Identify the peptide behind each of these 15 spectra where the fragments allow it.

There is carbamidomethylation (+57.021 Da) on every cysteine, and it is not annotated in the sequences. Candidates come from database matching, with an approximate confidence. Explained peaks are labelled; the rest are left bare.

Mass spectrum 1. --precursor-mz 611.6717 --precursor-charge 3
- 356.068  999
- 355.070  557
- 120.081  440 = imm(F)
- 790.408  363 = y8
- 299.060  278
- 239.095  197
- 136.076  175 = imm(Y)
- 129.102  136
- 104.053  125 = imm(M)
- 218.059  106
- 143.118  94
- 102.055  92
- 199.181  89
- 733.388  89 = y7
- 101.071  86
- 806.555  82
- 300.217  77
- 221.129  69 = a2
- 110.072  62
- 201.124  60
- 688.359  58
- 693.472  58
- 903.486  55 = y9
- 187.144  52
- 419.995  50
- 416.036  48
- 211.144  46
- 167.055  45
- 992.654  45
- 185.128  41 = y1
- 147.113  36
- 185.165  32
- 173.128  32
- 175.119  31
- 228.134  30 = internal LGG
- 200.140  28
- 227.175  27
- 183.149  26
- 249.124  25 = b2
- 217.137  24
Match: TFNLPLLMLGGGGYTIR(+10)
Match confidence: 55%
Other contenders: another sequence or form 45%

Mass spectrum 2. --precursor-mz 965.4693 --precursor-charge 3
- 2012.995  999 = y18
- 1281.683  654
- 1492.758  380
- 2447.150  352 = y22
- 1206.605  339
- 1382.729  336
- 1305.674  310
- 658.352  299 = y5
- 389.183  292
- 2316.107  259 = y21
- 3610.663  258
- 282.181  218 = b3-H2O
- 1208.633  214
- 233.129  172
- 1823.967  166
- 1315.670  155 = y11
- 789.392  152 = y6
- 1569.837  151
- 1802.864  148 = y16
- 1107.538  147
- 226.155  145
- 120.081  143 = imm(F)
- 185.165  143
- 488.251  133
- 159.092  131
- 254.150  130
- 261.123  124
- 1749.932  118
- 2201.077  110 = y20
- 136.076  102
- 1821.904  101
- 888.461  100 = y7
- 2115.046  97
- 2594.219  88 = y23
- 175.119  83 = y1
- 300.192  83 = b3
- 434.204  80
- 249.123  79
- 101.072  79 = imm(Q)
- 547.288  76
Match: VSLFMDSTPLGSEDVGQEIVMPKEER at M+1
Match confidence: 90%
Other contenders: none close
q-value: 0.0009; Species: Gallus gallus; Stretches of unproven order: V1-L3, S7-T8, P9-L10, G11-V15, G16-I19, P22-E25

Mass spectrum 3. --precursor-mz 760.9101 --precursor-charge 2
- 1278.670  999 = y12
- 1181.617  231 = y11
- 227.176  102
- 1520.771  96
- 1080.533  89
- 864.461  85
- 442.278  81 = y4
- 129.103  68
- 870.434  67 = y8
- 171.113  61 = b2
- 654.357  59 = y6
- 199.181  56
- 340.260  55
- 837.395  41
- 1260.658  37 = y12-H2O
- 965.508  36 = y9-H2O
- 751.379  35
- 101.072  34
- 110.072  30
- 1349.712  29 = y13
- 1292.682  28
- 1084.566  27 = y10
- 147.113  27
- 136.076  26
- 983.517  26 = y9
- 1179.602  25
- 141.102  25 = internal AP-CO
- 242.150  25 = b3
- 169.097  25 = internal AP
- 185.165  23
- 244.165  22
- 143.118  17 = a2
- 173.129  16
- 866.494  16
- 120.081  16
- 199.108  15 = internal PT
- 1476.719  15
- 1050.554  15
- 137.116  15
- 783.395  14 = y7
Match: VAAPPTLSEPDAPVR at M+1
Match confidence: 99%
Other contenders: none close
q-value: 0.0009; Stretches of unproven order: V1-A2, P10-D11, A12-R15

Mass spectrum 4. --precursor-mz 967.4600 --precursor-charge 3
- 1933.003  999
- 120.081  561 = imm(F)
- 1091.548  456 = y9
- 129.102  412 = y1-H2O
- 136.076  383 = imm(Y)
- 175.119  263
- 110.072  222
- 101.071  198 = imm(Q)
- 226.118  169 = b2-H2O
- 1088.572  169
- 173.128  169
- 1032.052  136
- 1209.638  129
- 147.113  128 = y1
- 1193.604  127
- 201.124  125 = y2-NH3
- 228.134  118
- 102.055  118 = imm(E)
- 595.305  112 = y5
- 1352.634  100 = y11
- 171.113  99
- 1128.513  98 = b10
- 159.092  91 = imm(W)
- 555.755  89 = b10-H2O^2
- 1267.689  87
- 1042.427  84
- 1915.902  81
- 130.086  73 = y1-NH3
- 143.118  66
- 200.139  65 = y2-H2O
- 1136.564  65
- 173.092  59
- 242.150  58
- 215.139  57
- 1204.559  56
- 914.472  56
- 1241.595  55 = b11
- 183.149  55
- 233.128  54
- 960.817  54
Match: KDSEDNPQTLLFSATCPNWVYDVAK at M+2
Match confidence: 90%
Other contenders: none close
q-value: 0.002; Species: Gallus gallus; Stretches of unproven order: K1-L10, F12-A14, T15-C16, P17-V20, Y21-A24

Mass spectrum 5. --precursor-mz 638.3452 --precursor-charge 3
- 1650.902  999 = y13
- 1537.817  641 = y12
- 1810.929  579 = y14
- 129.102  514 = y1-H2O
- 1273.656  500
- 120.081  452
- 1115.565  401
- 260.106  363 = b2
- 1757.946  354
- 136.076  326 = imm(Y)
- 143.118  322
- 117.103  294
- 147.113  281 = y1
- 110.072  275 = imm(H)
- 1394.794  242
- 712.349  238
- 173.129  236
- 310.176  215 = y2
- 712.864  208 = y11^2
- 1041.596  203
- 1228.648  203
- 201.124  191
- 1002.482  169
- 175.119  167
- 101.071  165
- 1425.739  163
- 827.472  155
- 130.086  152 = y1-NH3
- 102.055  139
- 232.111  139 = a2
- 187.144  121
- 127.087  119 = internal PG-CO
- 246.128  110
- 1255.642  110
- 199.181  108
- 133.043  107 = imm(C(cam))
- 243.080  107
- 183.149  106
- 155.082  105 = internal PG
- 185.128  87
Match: VCLLYRPGHYDILYK at M+3
Match confidence: 80%
Other contenders: another sequence or form 20%

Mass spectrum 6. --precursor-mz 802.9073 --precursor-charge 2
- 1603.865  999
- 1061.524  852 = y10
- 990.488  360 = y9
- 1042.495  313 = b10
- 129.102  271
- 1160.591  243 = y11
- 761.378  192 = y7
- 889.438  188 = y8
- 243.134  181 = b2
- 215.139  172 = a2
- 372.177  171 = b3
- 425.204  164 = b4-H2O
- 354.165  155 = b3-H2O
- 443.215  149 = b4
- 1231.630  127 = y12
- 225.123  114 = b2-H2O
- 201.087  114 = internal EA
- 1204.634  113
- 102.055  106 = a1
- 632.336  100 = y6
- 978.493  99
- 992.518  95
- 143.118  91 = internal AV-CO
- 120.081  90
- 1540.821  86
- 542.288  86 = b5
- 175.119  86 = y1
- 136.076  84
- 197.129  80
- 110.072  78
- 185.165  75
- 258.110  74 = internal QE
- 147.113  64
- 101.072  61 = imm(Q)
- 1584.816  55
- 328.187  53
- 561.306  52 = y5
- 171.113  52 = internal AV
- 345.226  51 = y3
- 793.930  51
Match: ELEAVATQEASEVAR at M+2
Match confidence: 99%
Other contenders: none close
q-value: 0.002; Stretches of unproven order: E1-L2, S11-E12, V13-A14

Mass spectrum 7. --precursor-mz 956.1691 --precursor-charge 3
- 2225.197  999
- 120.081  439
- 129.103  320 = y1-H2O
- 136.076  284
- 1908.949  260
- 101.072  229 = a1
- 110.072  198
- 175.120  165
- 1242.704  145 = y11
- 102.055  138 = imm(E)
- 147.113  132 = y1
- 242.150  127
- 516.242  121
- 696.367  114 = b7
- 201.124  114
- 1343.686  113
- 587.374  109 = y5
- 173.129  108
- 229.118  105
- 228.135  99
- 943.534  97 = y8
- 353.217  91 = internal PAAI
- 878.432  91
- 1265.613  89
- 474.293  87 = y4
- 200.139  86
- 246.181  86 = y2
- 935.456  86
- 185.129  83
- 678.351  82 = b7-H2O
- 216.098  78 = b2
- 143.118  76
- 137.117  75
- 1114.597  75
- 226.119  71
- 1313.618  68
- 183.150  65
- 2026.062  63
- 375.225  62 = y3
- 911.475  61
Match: QSQPAAIIQVEDQNTGEIENIIVEVK at M+1
Match confidence: 85%
Other contenders: another sequence or form 15%
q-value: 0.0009; Species: Gallus gallus; Stretches of unproven order: Q1-S2, Q3-I7, I8-T15, G16-I18, E19-I21

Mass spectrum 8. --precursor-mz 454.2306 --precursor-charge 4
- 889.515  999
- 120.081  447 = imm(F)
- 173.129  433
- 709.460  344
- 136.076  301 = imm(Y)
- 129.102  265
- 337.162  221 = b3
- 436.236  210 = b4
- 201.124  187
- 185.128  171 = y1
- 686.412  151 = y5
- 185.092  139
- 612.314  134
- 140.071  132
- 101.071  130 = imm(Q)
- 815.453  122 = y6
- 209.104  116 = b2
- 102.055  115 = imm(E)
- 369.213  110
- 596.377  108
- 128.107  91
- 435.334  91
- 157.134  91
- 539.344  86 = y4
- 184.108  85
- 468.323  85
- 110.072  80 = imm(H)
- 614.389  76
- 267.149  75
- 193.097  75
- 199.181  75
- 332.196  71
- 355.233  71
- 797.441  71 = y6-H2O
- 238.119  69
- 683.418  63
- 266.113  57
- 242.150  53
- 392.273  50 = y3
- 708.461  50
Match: AHQVVEDGYEFFAK(+8)R(+10)
Match confidence: 99%
Other contenders: none close
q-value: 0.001; Stretches of unproven order: A1-H2, V5-Y9, A13-K14

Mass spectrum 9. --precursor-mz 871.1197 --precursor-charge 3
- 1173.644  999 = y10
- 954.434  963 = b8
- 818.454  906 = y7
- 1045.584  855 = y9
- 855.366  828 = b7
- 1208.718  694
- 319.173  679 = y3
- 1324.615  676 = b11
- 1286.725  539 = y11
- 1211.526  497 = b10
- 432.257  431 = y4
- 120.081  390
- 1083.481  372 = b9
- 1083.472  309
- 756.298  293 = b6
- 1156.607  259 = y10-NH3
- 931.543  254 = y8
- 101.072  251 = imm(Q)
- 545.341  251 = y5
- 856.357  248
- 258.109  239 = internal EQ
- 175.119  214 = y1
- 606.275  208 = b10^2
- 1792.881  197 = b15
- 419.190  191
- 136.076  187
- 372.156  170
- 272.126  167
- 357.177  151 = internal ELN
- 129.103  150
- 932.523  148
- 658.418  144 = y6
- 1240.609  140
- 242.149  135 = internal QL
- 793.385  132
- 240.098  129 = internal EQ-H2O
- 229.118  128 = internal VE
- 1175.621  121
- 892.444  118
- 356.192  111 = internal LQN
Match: DHM(ox)ELNVVEQLLQNICLLLGSR at M+1
Match confidence: 99%
Other contenders: none close
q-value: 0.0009; Species: Gallus gallus; Stretches of unproven order: D1-N6, G20-S21

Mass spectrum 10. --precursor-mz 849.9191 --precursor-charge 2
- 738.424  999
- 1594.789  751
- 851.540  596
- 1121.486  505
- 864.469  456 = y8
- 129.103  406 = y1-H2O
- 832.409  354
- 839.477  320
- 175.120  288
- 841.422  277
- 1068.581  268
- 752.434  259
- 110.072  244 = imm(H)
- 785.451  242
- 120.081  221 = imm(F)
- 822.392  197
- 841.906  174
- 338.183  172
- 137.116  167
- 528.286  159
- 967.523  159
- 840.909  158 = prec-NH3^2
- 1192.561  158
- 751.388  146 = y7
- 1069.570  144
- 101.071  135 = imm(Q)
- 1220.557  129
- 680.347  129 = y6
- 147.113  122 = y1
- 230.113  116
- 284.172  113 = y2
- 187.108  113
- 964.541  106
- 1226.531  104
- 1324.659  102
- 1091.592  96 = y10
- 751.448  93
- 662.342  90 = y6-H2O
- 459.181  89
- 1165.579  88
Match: FSADGEQVIATGTHHK at M+1
Match confidence: 90%
Other contenders: none close
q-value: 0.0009; Species: Gallus gallus; Stretches of unproven order: F1-E6, Q7-V8, T11-H14

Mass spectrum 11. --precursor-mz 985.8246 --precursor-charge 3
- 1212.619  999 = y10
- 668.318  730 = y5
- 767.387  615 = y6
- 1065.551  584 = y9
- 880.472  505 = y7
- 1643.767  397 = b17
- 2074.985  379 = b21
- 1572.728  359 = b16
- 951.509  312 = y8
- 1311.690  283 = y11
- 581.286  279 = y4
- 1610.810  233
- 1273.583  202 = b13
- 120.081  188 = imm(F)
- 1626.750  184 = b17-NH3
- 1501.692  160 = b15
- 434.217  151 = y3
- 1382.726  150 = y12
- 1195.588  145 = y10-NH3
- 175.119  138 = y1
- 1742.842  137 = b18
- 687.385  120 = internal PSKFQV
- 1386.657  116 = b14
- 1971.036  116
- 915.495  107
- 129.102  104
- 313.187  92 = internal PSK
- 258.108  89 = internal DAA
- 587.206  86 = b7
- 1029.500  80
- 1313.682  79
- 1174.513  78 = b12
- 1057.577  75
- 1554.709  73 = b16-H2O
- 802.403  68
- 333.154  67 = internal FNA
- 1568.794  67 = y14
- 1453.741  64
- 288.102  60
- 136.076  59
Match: GDNGGADPSKFQVLDAAVFNALVSFCVR at M+1
Match confidence: 99%
Other contenders: none close
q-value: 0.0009; Stretches of unproven order: G1-D7, P8-Q12, C26-V27

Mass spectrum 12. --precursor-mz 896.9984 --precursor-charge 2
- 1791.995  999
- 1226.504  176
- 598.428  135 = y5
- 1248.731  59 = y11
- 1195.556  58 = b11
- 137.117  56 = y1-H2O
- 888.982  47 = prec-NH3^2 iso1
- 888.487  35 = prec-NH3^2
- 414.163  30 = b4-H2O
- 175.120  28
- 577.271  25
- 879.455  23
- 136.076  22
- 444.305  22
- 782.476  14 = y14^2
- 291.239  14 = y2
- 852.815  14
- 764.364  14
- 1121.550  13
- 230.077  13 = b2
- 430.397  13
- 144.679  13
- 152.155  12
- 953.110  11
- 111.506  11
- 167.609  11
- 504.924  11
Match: NDTTLANK(+8)EEAPPLK(+8)K(+8)
Match confidence: 80%
Other contenders: another sequence or form 20%

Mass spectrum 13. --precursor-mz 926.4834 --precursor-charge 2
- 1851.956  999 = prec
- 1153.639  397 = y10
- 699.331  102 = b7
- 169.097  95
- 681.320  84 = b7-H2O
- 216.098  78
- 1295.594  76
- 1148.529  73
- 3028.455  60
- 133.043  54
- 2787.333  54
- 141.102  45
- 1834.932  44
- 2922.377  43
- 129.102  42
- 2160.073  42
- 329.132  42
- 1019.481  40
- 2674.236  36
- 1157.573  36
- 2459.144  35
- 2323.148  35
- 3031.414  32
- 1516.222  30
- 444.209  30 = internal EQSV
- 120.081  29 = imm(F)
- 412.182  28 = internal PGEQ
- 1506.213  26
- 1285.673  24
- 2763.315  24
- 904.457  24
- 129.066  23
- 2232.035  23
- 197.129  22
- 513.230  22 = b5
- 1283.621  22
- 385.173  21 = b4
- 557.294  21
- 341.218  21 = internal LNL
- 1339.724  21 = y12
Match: TPGEQSVPALNLQNAFR(+10)
Match confidence: 55%
Other contenders: another sequence or form 45%

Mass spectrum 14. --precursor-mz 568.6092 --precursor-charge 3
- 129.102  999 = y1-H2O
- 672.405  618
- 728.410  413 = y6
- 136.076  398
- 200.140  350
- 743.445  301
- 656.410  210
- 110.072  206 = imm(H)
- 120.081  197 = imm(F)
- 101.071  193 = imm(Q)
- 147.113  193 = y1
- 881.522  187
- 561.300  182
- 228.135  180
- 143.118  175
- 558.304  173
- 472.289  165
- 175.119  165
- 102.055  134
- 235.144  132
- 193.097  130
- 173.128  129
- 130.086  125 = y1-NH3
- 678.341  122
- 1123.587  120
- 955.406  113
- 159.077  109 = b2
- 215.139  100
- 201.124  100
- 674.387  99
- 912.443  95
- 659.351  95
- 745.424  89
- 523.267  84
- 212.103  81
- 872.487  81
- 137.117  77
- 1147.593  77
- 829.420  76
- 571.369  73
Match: ASSPNQGCTAPFHLSK at M+2
Match confidence: 60%
Other contenders: another sequence or form 40%

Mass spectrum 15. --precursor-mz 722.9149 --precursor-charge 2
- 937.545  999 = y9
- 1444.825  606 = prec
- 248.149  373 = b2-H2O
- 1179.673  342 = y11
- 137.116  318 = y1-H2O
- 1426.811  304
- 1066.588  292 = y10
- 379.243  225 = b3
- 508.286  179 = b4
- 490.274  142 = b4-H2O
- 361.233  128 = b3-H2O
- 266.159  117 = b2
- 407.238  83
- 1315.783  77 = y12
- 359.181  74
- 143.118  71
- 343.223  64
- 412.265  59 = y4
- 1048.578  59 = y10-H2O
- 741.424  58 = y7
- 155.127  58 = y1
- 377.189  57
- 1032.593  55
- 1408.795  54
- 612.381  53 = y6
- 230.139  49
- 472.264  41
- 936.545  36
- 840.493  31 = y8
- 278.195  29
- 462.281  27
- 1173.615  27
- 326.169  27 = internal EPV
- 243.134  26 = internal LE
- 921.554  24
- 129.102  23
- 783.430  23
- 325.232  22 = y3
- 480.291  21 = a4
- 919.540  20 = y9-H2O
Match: EK(+8)LEPVESLSGIK(+8)
Match confidence: 99%
Other contenders: none close
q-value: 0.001; Species: Gallus gallus; Stretches of unproven order: S8-L9, G11-I12

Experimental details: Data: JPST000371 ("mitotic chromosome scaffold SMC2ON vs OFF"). Source species: Gallus gallus. Mitotic chromosome scaffolds isolated from SILAC-labelled cells with SMC2 on or off, mixed, digested and analysed by LC-MS/MS with HCD on an LTQ Orbitrap Velos. Digest: trypsin. Measurements were performed with LTQ Orbitrap Velos as the instrument.